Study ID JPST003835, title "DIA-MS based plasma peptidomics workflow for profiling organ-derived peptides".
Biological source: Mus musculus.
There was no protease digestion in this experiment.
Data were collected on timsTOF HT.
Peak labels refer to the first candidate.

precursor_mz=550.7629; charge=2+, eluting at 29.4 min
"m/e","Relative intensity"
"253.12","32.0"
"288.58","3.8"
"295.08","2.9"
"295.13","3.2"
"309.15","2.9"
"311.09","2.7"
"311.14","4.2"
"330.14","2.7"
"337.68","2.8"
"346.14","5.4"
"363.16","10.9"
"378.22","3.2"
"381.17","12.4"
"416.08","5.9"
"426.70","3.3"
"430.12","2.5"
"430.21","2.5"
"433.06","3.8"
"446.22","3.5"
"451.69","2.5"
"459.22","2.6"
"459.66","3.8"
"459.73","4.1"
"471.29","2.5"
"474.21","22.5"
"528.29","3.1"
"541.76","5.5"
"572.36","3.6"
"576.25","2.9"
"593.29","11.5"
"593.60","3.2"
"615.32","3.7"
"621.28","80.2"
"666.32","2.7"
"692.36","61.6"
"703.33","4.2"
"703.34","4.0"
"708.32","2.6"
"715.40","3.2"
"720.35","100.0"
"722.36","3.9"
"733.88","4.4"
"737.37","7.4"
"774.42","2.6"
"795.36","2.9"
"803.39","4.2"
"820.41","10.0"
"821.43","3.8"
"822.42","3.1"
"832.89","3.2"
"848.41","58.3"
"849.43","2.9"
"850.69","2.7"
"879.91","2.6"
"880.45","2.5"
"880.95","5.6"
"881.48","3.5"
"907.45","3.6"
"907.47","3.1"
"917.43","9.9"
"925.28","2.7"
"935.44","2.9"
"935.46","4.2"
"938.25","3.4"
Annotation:
253.12 y2+
311.14 b5++
363.16 y3-H2O+
381.17 y3+
446.22 a4+
459.22 b8-H2O++
474.21 b4+
541.76 precursor-H2O++
593.29 a5+
621.28 b5+
692.36 a6+
703.33 b6-NH3+
720.35 b6+
820.41 a7+
848.41 b7+
907.45 a8+
917.43 b8-H2O+
935.44 b8+
Ranking:
1. RGMEFVQSF [99%]
PTMs: none | Calculated mass: 1099.5121 Da | Explained intensity: 73% | Bond coverage: 5 of 8 | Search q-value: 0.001 | Protein match: E3 ubiquitin-protein ligase RNF213 (Rnf213, E9Q555) | Species: Mus musculus | Neutral mass: 1099.511 Da | Residues the ladder does not order: R1-E4